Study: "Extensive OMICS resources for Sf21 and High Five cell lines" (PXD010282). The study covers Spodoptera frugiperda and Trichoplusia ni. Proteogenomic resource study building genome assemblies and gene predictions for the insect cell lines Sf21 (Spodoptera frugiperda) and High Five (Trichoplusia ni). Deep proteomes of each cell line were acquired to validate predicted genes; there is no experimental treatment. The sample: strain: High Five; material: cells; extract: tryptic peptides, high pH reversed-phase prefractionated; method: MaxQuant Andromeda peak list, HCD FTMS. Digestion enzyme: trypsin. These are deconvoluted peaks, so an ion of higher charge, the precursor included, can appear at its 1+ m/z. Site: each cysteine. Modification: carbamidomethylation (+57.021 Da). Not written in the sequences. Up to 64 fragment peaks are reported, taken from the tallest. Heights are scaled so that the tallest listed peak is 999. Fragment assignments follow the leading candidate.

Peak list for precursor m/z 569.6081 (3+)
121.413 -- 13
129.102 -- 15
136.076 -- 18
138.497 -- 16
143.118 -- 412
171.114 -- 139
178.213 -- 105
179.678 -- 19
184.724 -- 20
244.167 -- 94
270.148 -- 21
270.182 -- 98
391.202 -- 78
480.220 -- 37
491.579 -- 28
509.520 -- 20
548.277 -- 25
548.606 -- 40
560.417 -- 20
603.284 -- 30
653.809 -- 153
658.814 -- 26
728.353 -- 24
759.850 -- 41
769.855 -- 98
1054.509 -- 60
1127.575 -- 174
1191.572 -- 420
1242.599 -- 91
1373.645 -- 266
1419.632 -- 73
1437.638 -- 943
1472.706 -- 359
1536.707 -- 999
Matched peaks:
244.167: y2 +PK
391.202: y3 +M(ox)
603.284: y5 +PD
1054.509: y9
1191.572: y10 +H
653.809: y11^2+ +D
1437.638: y12 +M
1536.707: y13 +V
171.114: b2 +GL
270.182: b3 +V
658.814: b12^2+
129.102: y1-H2O
1127.575: y10-CH4SO
1242.599: y11-CH4SO
1373.645: y12-CH4SO
1419.632: y12-H2O
1472.706: y13-CH4SO
759.850: y13-H2O^2+
143.118: a2
548.277: p-CH4SO^3+
Hits:
* GLVMDHGTRHPDM(ox)PK, 99%
Modifications: oxidation on M13
Molecular formula: C71H115N23O22S2
Calculated monoisotopic mass: 1705.8028 Da
Precursor mass error: -0.2 ppm
Share of listed intensity explained: 90%
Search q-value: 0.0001
Protein match: T-complex protein 1 subunit zeta (LOC113496326, A0A7E5VT10)
Protein's organism: Trichoplusia ni